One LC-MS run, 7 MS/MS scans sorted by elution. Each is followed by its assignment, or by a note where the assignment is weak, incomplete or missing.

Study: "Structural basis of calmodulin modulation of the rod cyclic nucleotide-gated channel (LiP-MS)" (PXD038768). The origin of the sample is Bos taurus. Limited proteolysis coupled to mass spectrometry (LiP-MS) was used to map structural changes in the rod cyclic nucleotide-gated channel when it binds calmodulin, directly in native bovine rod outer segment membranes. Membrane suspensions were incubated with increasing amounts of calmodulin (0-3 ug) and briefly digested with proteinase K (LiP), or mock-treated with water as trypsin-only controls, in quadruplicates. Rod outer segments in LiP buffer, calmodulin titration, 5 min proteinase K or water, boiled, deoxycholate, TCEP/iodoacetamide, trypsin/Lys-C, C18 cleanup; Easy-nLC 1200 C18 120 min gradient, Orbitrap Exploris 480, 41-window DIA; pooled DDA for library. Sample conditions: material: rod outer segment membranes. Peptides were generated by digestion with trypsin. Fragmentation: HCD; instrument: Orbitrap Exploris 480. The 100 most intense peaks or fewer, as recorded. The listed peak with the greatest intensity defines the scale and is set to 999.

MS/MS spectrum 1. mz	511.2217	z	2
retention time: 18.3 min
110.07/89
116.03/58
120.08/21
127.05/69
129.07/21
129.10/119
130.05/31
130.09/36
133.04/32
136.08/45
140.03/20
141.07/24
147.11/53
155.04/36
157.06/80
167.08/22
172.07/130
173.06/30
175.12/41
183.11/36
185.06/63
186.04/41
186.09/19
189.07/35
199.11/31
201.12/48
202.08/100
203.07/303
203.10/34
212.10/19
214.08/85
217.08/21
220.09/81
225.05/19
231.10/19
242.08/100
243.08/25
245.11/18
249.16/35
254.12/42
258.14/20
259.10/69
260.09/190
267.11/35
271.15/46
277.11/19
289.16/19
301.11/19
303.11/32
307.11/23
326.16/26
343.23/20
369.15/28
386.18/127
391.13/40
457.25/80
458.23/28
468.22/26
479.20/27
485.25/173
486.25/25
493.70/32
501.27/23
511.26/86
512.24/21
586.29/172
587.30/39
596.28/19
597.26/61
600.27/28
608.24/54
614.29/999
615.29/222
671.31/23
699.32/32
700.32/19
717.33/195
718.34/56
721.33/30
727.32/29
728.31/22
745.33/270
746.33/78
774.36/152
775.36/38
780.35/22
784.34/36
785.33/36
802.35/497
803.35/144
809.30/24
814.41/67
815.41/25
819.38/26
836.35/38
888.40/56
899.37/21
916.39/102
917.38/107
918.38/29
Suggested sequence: NRDVEMGNS
P(correct): 99%
Close rivals: none close
Error: -0.6 ppm; Matched intensity: 67%; Order taken from the database: N1-R2
Assigned peaks: y_2 220.09, y_3 277.11, b_2 271.15, b_3 386.18, b_4 485.25, b_5 614.29, b_6 745.33, b_7 802.35, b_8 916.39, y_2-18 202.08, y_2-17 203.07, y_3-18 259.10, y_3-17 260.09, y_4-17 391.13, b_2-17 254.12, b_3-17 369.15, b_4-17 468.22, b_5-18 596.28, b_5-17 597.26, b_6-18 727.32, b_6-17 728.31, b_7-18 784.34, b_7-17 785.33, b_8-17 899.37, a_4 457.25, a_5 586.29, a_6 717.33, a_7 774.36, a_8 888.40, int(GN) 172.07, int(MG) 189.07, int(MGN) 303.11, b_4 13C 486.25, a_5 13C 587.30, b_5 13C 615.29, a_6 13C 718.34, b_6 13C 746.33, a_7 13C 775.36, b_7 13C 803.35

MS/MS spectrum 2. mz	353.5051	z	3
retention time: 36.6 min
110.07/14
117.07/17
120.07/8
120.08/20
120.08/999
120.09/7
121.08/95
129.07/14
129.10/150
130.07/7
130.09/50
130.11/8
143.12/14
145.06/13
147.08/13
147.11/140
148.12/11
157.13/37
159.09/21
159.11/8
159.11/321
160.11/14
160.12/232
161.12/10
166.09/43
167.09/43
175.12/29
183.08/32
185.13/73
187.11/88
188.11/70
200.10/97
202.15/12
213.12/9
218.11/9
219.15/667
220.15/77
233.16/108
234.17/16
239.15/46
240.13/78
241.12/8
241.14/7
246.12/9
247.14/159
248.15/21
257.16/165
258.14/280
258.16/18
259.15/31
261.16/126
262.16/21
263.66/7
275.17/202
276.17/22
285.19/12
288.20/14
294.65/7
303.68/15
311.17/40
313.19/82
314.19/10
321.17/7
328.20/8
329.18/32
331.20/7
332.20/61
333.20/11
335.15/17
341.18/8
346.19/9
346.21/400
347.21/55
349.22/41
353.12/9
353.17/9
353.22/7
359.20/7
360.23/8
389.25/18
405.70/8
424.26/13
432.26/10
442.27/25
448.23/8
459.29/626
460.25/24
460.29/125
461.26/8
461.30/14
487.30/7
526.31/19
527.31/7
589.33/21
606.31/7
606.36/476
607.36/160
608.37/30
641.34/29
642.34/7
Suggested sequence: SGSWDHTLR
P(correct): 80%
Close rivals: none close
Assigned peaks: y_1 175.12, y_2 288.20, y_3 389.25, y_4 526.31, y_4^2+ 263.66, y_5 641.34, y_5^2+ 321.17, b_2 145.06, y_6-17^2+ 405.70, a_2 117.07, imm H 110.07, imm W 159.09, y_4 13C 527.31, y_5 13C 642.34

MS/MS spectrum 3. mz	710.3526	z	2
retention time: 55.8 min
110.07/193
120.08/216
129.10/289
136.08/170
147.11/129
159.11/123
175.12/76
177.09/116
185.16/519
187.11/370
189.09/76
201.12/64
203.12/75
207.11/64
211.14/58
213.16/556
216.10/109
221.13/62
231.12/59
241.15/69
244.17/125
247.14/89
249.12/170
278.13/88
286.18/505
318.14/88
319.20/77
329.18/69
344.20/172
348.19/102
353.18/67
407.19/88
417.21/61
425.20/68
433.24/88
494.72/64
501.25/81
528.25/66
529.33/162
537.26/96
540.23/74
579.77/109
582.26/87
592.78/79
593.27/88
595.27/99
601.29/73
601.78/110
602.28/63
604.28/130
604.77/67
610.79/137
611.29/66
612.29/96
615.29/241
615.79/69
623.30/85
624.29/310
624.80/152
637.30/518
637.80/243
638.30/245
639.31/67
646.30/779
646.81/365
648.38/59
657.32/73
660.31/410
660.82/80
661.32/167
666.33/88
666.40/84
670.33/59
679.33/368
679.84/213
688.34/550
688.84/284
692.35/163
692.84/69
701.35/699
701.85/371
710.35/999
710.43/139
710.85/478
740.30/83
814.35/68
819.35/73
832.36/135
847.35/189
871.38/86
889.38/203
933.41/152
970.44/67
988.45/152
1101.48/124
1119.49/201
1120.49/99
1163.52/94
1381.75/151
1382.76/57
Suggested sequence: VIMVTGDHPITAK with a calcium ion in place of two protons (+37.947 Da) (unlocalised)
P(correct): 90%
Close rivals: none close
Assigned peaks: y_1 147.11, y_3 319.20, y_5 529.33, y_6 666.40, y_11^2+ 604.28, b_2 213.16, b_3 344.20, b_9^2+ 494.72, b_11^2+ 601.78, b_12^2+ 637.30, y_1-18 129.10, y_2-17 201.12, y_6-18 648.38, y_11-18^2+ 595.27, b_11-18^2+ 592.78, a_2 185.16, p-18^2+ 701.35, p^2+ 710.35, int(ITA) 286.18, imm H 110.07, b_11-18^2+ 13C 593.27, b_11^2+ 13C 602.28, y_11^2+ 13C 604.77, b_12^2+ 13C 637.80, b_12^2+ 13C2 638.30, p-18^2+ 13C 701.85, p^2+ 13C 710.85

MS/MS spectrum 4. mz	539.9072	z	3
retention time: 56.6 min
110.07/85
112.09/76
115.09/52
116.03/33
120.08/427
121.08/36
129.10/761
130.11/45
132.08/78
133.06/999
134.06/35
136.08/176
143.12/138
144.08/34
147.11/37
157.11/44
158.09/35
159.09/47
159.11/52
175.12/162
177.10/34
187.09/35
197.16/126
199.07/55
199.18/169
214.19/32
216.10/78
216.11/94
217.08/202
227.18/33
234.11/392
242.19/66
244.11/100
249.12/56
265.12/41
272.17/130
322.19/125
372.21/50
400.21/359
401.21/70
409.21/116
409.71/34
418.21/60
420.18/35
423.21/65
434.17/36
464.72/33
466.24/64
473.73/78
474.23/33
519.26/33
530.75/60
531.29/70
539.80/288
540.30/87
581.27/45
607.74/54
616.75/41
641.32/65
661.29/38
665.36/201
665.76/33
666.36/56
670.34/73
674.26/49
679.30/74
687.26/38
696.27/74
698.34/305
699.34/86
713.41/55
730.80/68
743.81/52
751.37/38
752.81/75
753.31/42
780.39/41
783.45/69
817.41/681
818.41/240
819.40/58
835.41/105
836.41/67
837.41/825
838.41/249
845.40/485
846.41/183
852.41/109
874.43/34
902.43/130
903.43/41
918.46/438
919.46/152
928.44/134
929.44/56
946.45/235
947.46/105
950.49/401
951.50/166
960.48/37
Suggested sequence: ILDETQEAVDYQR, carrying a calcium ion in place of two protons (+37.947 Da) at an undetermined site
P(correct): 40%
Close rivals: none close
Assigned peaks: y_1 175.12, y_3 466.24, y_4 581.27, y_6 751.37, y_11^2+ 696.27, y_12^2+ 752.81, b_2 227.18, y_1-18 157.11, y_1-17 158.09, y_11-18^2+ 687.26, y_12-18^2+ 743.81, a_2 199.18, imm R-17 112.09, imm Y 136.08, y_12^2+ 13C 753.31

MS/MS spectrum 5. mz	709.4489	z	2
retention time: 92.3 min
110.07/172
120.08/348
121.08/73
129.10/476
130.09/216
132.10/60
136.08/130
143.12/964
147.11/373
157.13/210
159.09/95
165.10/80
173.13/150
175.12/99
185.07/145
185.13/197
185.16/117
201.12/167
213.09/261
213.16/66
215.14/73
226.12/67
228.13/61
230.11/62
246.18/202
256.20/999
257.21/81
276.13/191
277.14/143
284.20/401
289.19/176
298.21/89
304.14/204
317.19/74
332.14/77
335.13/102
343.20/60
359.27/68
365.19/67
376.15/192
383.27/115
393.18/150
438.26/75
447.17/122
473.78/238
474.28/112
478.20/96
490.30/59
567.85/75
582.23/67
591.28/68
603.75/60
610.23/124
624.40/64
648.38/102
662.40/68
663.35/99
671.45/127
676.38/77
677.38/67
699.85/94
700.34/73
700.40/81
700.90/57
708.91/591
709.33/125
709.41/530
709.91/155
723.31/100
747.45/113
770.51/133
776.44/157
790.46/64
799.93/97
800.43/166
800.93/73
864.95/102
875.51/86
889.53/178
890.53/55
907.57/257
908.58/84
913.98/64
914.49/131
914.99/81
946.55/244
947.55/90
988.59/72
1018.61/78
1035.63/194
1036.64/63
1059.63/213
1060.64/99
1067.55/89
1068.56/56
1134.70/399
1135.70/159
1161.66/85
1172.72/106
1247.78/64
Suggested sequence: (cam)-LIVQHVQALLVK
P(correct): 75%
Close rivals: none close
Assigned peaks: y_1 147.11, y_2 246.18, y_3 359.27, y_6 671.45, y_7 770.51, y_8 907.57, y_9 1035.63, y_10 1134.70, y_10^2+ 567.85, y_11 1247.78, y_11^2+ 624.40, b_2 284.20, b_3 383.27, b_5 648.38, b_6 747.45, b_7 875.51, b_7^2+ 438.26, b_8 946.55, b_8^2+ 473.78, b_9 1059.63, b_10 1172.72, y_1-18 129.10, y_1-17 130.09, y_9-17 1018.61, a_1 143.12, a_2 256.20, int(AL-28) 157.13, int(AL) 185.13, int(IV-28) 185.16, int(IV) 213.16, int(VQ) 228.13, int(ALL) 298.21, int(VQH) 365.19, imm H 110.07, a_2 13C 257.21, b_8^2+ 13C 474.28, y_8 13C 908.58, b_8 13C 947.55, y_9 13C 1036.64, b_9 13C 1060.64, y_10 13C 1135.70

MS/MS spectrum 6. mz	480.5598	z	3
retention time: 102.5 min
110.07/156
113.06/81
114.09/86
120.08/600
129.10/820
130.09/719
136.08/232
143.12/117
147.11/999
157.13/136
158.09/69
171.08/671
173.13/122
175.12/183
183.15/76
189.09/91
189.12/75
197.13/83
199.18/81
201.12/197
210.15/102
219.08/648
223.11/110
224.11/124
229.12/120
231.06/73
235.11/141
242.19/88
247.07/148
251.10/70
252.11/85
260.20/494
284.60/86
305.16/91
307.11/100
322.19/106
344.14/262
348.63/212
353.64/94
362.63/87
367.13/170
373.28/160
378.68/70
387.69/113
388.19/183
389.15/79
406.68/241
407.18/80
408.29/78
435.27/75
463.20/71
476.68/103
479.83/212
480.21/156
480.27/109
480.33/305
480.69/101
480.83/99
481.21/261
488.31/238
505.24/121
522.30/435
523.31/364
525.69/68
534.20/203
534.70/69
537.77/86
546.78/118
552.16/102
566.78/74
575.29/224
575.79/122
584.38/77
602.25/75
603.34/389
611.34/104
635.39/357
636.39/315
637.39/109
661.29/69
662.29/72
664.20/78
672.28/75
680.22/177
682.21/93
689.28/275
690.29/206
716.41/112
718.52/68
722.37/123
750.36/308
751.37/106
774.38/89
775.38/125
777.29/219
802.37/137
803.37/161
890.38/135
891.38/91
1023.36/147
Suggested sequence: DMTPEQLDDILK and a sodium ion in place of a proton (+21.982 Da), position not fixed by the fragments
P(correct): 90%
Close rivals: none close
Assigned peaks: y_1 147.11, y_2 260.20, y_3 373.28, y_4 488.31, y_5 603.34, y_6 716.41, y_9^2+ 546.78, b_2 247.07, y_1-18 129.10, y_1-17 130.09, y_2-18 242.19, y_9-18^2+ 537.77, a_2 219.08, int(LDD) 344.14

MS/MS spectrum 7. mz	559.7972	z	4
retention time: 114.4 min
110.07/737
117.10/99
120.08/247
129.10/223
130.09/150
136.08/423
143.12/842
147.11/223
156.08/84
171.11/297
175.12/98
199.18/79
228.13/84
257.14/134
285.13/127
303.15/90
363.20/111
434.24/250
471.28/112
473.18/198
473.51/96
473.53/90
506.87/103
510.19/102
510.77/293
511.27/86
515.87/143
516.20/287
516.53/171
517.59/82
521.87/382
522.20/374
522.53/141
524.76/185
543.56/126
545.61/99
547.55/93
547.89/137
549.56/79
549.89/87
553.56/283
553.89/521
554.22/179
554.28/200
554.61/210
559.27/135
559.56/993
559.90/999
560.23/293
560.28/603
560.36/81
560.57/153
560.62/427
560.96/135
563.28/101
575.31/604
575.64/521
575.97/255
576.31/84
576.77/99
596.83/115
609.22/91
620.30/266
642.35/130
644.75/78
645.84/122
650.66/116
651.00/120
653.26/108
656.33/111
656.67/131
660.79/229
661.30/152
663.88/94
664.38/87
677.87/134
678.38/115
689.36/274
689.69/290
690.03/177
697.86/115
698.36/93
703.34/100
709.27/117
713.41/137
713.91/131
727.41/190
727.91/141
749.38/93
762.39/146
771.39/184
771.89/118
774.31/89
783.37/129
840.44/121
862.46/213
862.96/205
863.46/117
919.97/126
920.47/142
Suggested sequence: unknown